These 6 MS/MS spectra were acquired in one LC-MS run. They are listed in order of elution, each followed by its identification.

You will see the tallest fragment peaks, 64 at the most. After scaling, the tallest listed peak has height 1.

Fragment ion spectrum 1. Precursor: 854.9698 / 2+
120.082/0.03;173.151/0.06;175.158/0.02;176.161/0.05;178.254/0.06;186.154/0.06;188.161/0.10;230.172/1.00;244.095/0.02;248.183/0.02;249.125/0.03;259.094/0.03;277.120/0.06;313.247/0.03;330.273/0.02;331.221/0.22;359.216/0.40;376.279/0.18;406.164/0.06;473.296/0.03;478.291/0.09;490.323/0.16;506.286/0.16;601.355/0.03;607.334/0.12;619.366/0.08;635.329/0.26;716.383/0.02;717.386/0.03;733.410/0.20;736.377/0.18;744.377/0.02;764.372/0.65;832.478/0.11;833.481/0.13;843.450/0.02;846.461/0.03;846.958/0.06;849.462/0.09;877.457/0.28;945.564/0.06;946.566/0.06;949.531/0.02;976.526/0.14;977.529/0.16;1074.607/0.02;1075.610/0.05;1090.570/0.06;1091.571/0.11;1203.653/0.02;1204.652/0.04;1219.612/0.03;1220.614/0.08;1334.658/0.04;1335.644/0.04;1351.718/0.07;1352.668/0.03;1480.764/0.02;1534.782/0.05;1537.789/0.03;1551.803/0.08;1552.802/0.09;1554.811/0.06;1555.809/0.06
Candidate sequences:
1. [+229.1629]-EFEEIVNENK[+229.1629], almost certain
Mods: a TMT 6/10/11-plex tag on the N-terminus and a TMT 6/10/11-plex tag on K10
Molecular formula: C70[13C]8H123N15[15N]2O25
Bonds covered: 9 of 9
Protein match: Thioesterase superfamily protein (Dhaf_2748, B8FWG2)
Organism: Desulfitobacterium hafniense
Fragment matches: 120.082 -> immonium F, 230.172 -> intact tag, 244.095 -> internal NE, 249.125 -> internal FE-CO, 259.094 -> internal EE, 277.120 -> internal FE, 331.221 -> a1+, 359.216 -> b1+, 376.279 -> y1+, 406.164 -> internal FEE, 473.296 -> y2-NH3+, 478.291 -> a2+, 490.323 -> y2+, 506.286 -> b2+, 601.355 -> y3-H2O+, 607.334 -> a3+, 619.366 -> y3+, 635.329 -> b3+, 716.383 -> y4-NH3+, 733.410 -> y4+, 736.377 -> a4+, 764.372 -> b4+, 832.478 -> y5+, 846.461 -> p-NH3++, 846.958 -> p-NH3++ 13C, 849.462 -> a5+, 877.457 -> b5+, 945.564 -> y6+, 946.566 -> y6+ 13C, 976.526 -> b6+, 977.529 -> b6+ 13C, 1074.607 -> y7+, 1090.570 -> b7+, 1203.653 -> y8+, 1219.612 -> b8+

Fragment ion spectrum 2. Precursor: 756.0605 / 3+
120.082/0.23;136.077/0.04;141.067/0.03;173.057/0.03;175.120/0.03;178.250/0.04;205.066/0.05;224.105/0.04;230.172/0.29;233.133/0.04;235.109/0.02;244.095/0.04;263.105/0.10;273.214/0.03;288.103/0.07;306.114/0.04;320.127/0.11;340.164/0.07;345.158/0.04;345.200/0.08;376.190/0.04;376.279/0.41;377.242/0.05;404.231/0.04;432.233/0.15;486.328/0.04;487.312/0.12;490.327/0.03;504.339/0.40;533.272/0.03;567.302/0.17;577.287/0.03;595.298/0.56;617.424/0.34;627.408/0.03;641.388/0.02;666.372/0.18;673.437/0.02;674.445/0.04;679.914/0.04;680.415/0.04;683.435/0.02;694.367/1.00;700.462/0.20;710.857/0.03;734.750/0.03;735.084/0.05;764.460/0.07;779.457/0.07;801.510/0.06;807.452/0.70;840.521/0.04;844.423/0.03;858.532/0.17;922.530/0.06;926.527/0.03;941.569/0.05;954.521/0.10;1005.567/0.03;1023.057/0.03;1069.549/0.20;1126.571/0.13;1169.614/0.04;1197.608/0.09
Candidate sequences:
1. [+229.1629]-DSYVIFDGAM[+15.9949]GTM[+15.9949]LQK[+229.1629], almost certain
Mods: a TMT 6/10/11-plex tag on the N-terminus, oxidation on M10, oxidation on M13 and a TMT 6/10/11-plex tag on K16
Molecular formula: C94[13C]8H162N20[15N]2O31S2
Bonds covered: 14 of 15
Protein match: Homocysteine S-methyltransferase (Dhaf_0839, B8FX16)
Organism: Desulfitobacterium hafniense
Fragment matches: 120.082 -> immonium F, 136.077 -> immonium Y, 173.057 -> internal DG, 205.066 -> internal M[+15.9949]G, 230.172 -> intact tag, 235.109 -> internal FD-CO, 244.095 -> internal DGA, 263.105 -> internal FD, 288.103 -> internal M[+15.9949]GT-H2O, 306.114 -> internal M[+15.9949]GT, 320.127 -> internal FDG, 345.200 -> b1+, 376.190 -> internal IFD, 376.279 -> y1+, 432.233 -> b2+, 486.328 -> y2-H2O+, 487.312 -> y2-NH3+, 504.339 -> y2+, 567.302 -> a3+, 577.287 -> b3-H2O+, 595.298 -> b3+, 617.424 -> y3+, 666.372 -> a4+, 694.367 -> b4+, 700.462 -> y4-CH4SO+, 764.460 -> y4+, 779.457 -> a5+, 801.510 -> y5-CH4SO+, 807.452 -> b5+, 858.532 -> y6-CH4SO+, 922.530 -> y6+, 926.527 -> a6+, 954.521 -> b6+, 1005.567 -> y7-CH4SO+, 1069.549 -> b7+, 1126.571 -> b8+, 1169.614 -> a9+, 1197.608 -> b9+

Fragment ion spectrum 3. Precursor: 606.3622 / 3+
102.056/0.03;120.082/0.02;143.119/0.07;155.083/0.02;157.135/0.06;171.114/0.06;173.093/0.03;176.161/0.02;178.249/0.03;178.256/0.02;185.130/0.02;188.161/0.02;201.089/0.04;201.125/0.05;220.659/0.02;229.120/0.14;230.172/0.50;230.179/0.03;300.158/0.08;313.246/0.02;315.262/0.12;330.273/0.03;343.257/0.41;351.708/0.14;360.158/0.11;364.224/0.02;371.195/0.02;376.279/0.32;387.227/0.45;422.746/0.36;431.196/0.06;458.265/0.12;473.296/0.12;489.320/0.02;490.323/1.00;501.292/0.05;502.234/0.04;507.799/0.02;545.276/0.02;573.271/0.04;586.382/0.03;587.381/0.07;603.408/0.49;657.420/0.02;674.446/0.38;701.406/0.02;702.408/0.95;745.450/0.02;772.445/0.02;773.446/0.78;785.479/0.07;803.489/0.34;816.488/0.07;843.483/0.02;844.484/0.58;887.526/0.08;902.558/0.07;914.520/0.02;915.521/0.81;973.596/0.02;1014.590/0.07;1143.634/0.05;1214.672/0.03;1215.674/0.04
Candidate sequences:
1. [+229.1629]-IPFDAAAVEAINK[+229.1629], almost certain
Mods: a TMT 6/10/11-plex tag on the N-terminus and a TMT 6/10/11-plex tag on K13
Molecular formula: C78[13C]8H139N17[15N]2O23
Bonds covered: 11 of 12
Protein match: Cobyrinic acid ac-diamide synthase (Dhaf_1984, B8FRA9)
Organism: Desulfitobacterium hafniense
Fragment matches: 102.056 -> immonium E, 120.082 -> immonium F, 143.119 -> internal AV-CO, 157.135 -> internal AI-CO, 171.114 -> internal AV, 173.093 -> internal EA-CO, 185.130 -> internal AI, 201.089 -> internal EA, 201.125 -> internal VE-CO, 229.120 -> internal VE, 230.172 -> intact tag, 300.158 -> internal AVE, 315.262 -> a1+, 343.257 -> b1+, 360.158 -> internal PFD, 371.195 -> internal AAVE, 376.279 -> y1+, 431.196 -> internal PFDA, 473.296 -> y2-NH3+, 490.323 -> y2+, 502.234 -> internal PFDAA, 573.271 -> internal PFDAAA, 586.382 -> y3-NH3+, 587.381 -> b3+, 603.408 -> y3+, 657.420 -> y4-NH3+, 674.446 -> y4+, 702.408 -> b4+, 745.450 -> a5+, 773.446 -> b5+, 785.479 -> y5-H2O+, 803.489 -> y5+, 816.488 -> a6+, 844.484 -> b6+, 887.526 -> a7+, 902.558 -> y6+, 915.521 -> b7+, 973.596 -> y7+, 1014.590 -> b8+, 1143.634 -> b9+, 1214.672 -> b10+, 1215.674 -> b10+ 13C

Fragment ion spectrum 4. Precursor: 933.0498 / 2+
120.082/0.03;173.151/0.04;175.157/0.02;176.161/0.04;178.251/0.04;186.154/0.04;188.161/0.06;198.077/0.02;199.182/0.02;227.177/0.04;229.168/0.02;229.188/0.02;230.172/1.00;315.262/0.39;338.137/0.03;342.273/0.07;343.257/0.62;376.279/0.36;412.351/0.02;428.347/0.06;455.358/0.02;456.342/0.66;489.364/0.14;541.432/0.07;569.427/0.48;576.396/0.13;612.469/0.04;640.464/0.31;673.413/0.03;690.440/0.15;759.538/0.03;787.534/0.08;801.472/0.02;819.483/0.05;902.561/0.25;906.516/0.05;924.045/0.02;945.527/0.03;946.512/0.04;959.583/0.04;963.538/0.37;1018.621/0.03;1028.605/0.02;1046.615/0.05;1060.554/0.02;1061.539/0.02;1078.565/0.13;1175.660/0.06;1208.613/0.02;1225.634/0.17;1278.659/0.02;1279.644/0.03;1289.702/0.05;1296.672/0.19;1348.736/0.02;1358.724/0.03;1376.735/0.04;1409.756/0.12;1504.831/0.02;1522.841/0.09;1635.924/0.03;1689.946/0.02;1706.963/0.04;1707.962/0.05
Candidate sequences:
1. [+229.1629]-ILLAFDGSENSLK[+229.1629], almost certain
Mods: a TMT 6/10/11-plex tag on the N-terminus and a TMT 6/10/11-plex tag on K13
Molecular formula: C79[13C]8H143N17[15N]2O25
Bonds covered: 12 of 12
Protein match: UspA domain protein (Dhaf_4616, B8FXL6)
Organism: Desulfitobacterium hafniense
Fragment matches: 120.082 -> immonium F, 199.182 -> internal LL-CO, 227.177 -> internal LL, 230.172 -> intact tag, 315.262 -> a1+, 343.257 -> b1+, 376.279 -> y1+, 428.347 -> a2+, 456.342 -> b2+, 489.364 -> y2+, 541.432 -> a3+, 569.427 -> b3+, 576.396 -> y3+, 612.469 -> a4+, 640.464 -> b4+, 673.413 -> y4-NH3+, 690.440 -> y4+, 759.538 -> a5+, 787.534 -> b5+, 801.472 -> y5-H2O+, 819.483 -> y5+, 902.561 -> b6+, 906.516 -> y6+, 924.045 -> p-H2O++, 945.527 -> y7-H2O+, 946.512 -> y7-NH3+, 959.583 -> b7+, 963.538 -> y7+, 1018.621 -> a8+, 1028.605 -> b8-H2O+, 1046.615 -> b8+, 1060.554 -> y8-H2O+, 1061.539 -> y8-NH3+, 1078.565 -> y8+, 1175.660 -> b9+, 1208.613 -> y9-NH3+, 1225.634 -> y9+, 1278.659 -> y10-H2O+, 1279.644 -> y10-NH3+, 1289.702 -> b10+, 1296.672 -> y10+, 1348.736 -> a11+, 1358.724 -> b11-H2O+, 1376.735 -> b11+, 1409.756 -> y11+, 1504.831 -> y12-H2O+, 1522.841 -> y12+

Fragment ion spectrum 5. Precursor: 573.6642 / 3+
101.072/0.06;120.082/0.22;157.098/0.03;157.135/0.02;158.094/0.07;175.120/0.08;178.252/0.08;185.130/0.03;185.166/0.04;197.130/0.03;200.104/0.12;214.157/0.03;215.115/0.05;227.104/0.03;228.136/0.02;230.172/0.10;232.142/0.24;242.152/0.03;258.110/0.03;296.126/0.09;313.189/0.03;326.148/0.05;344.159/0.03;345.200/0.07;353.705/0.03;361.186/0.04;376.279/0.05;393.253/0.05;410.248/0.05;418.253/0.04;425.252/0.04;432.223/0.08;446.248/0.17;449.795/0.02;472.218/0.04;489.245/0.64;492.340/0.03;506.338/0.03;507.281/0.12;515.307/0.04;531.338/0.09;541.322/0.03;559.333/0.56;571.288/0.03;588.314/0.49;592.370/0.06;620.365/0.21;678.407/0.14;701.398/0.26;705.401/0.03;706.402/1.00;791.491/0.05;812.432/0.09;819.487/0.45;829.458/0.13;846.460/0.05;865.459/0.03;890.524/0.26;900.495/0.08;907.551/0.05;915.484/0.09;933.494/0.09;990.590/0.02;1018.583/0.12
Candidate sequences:
1. [+229.1629]-DTLFLAQLVGAEGR, almost certain
Mods: a TMT 6/10/11-plex tag on the N-terminus
Molecular formula: C74[13C]4H128N19[15N]O23
Bonds covered: 13 of 13
Protein match: Putative rRNA methylase (Dhaf_3485, B8FQ42)
Organism: Desulfitobacterium hafniense
Fragment matches: 101.072 -> immonium Q, 120.082 -> immonium F, 157.098 -> internal VG, 157.135 -> internal LA-CO, 158.094 -> y1-NH3+, 175.120 -> y1+, 185.130 -> internal LA, 200.104 -> internal AQ, 214.157 -> internal QL-CO, 215.115 -> y2-NH3+, 228.136 -> internal VGA, 230.172 -> intact tag, 232.142 -> y2+, 242.152 -> internal QL, 258.110 -> internal GAE, 313.189 -> internal LAQ, 344.159 -> y3-NH3+, 345.200 -> b1+, 361.186 -> y3+, 418.253 -> a2+, 425.252 -> y12+++, 432.223 -> y4+, 446.248 -> b2+, 472.218 -> y5-NH3+, 489.245 -> y5+, 531.338 -> a3+, 541.322 -> b3-H2O+, 559.333 -> b3+, 571.288 -> y6-NH3+, 588.314 -> y6+, 678.407 -> a4+, 701.398 -> y7+, 706.402 -> b4+, 791.491 -> a5+, 812.432 -> y8-NH3+, 819.487 -> b5+, 829.458 -> y8+, 890.524 -> b6+, 900.495 -> y9+, 990.590 -> a7+, 1018.583 -> b7+

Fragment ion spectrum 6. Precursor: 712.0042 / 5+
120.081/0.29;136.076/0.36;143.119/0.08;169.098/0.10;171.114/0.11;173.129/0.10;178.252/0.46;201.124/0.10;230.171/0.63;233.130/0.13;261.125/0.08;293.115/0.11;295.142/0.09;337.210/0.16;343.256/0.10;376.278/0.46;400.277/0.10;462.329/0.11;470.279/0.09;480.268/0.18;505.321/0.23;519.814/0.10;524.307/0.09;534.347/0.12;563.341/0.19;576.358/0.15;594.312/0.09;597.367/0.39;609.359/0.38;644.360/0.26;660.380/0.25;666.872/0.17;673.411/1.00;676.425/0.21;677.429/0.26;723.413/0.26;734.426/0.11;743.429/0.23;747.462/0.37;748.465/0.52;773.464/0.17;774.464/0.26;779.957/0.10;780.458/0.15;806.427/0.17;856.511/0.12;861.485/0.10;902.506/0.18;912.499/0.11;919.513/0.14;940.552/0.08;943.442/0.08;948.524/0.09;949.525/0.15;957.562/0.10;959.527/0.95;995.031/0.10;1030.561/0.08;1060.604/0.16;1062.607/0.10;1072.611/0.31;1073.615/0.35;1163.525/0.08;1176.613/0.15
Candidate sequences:
1. [+229.1629]-GQTQVLTVATLGAVGDEQILDGLGLEESK[+229.1629]R, highly likely
Mods: a TMT 6/10/11-plex tag on the N-terminus and a TMT 6/10/11-plex tag on K29
Molecular formula: C148[13C]8H265N39[15N]2O52
Bonds covered: 9 of 29
Protein match: Polyribonucleotide nucleotidyltransferase (pnp, B8FR00)
Organism: Desulfitobacterium hafniense
Fragment matches: 230.171 -> intact tag, 524.307 -> y7++, 609.359 -> y9++, 644.360 -> b4+, 666.872 -> y10++, 723.413 -> y11++, 743.429 -> b5+, 779.957 -> y12++, 780.458 -> y12++ 13C, 856.511 -> b6+, 957.562 -> b7+

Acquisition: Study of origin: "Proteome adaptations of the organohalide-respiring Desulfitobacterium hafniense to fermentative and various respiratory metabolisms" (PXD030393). This one is from Desulfitobacterium hafniense DCB-2. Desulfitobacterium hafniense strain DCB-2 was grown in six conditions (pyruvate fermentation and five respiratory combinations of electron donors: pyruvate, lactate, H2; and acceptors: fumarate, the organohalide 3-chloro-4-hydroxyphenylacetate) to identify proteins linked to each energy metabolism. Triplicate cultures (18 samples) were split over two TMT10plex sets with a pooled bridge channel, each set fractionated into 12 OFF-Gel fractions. Cell pellets sonicated, SDS-solubilised, FASP digestion with Lys-C/trypsin, TMT10plex labelling, pooled, OFF-Gel fractionation into 12 fractions; nano RP C18 LC on Orbitrap Fusion Lumos, top-speed DDA with HCD. Sample details: strain: DCB-2; material: cells; extract: OFF-Gel peptide fraction; fraction: 01. Enzyme used for proteolysis: trypsin. The peptide ions were fragmented by HCD; the mass spectrometer was Orbitrap Fusion Lumos.